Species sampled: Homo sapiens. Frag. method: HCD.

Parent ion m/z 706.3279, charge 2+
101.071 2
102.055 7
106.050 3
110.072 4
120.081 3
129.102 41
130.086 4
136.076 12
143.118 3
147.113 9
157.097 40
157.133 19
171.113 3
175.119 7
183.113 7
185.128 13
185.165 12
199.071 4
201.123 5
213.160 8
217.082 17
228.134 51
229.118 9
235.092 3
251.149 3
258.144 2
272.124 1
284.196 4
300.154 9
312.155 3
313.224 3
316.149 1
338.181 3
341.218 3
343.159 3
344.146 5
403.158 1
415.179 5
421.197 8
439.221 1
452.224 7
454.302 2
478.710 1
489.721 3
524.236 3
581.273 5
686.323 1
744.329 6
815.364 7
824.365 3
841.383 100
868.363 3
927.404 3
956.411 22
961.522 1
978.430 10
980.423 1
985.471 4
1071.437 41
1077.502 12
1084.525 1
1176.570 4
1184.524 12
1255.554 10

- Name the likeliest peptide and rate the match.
  GVALDDPYENYR - 99%

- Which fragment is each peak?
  [(841.383, "y6"), (228.134, "b3"), (1071.437, "y8"), (129.102, "a2"), (157.097, "b2"), (956.411, "y7"), (157.133, "internal-AL-CO"), (185.128, "internal-AL"), (136.076, "imm(Y)"), (1184.524, "y9"), (1255.554, "y10"), (229.118, "internal-LD"), (300.154, "internal-ALD"), (421.197, "y6 2+"), (175.119, "y1"), (102.055, "imm(E)"), (452.224, "y3"), (744.329, "y5"), (201.123, "internal-LD-CO"), (415.179, "internal-ALDD"), (344.146, "internal-LDD"), (581.273, "y4"), (284.196, "internal-VAL"), (313.224, "a4"), (143.118, "internal-VA-CO"), (171.113, "internal-VA"), (341.218, "b4"), (338.181, "y2"), (824.365, "y6-NH3"), (478.710, "y7 2+")]

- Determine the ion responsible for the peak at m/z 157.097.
  The ion b2 gives the peak at m/z 157.097; it corresponds to the first 2 residues (GV), charge 1+.